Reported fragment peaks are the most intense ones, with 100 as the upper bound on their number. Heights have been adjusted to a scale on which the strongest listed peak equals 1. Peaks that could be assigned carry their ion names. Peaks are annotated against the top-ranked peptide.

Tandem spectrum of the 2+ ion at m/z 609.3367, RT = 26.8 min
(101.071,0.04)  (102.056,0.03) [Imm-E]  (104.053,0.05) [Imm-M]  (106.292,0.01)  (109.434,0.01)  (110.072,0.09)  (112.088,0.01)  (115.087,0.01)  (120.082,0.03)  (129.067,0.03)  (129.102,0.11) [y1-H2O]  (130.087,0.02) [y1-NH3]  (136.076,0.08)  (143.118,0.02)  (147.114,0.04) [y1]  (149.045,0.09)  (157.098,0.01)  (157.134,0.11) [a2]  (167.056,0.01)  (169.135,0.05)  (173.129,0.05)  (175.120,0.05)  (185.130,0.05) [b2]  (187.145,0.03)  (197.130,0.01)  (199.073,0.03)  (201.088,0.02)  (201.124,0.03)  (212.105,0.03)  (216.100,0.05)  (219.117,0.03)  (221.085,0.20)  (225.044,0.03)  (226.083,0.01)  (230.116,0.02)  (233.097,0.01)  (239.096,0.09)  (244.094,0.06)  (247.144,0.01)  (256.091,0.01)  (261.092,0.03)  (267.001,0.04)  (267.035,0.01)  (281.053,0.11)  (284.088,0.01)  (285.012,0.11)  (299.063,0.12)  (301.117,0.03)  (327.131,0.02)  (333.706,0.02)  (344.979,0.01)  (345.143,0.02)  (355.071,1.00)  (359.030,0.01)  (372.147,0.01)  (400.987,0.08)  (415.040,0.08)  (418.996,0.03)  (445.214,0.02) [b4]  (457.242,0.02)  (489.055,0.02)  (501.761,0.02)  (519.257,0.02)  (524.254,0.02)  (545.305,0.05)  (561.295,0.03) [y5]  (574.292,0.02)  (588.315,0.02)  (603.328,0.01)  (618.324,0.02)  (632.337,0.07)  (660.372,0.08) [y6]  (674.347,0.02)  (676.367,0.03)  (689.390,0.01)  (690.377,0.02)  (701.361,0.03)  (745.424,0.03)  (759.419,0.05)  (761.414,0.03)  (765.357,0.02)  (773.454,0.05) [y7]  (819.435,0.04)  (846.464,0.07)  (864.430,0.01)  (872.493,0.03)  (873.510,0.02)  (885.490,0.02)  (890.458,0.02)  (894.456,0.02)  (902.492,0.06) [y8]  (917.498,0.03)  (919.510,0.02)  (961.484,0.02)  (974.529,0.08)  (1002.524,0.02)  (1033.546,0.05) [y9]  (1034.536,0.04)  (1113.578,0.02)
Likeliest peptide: ALMEIVNDKGK (prob. 90%)
Mods: none; Calculated monoisotopic mass: 1216.6486 Da; Share of listed intensity explained: 15%; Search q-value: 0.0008; Source protein: Probable alcohol acetyltransferase (IMO32, P53219); Organism: Saccharomyces cerevisiae; Stretches of unproven order: A1-L2, N7-G10
Looks chimeric with: NEGATLITGGER, 2+, precursor 609.31. Ions: y1 175.120, b2 244.094, b3 301.117, y5 519.257, y6 632.337, y7 745.424, y10 974.529

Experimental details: Material from Saccharomyces cerevisiae was analysed. Conditions of this sample: material: mitochondria; genotype: fmp40 deletion; method: Orbitrap Exploris 480, DDA positive mode. The peptides come from proteins digested with trypsin. Fragmentation | HCD.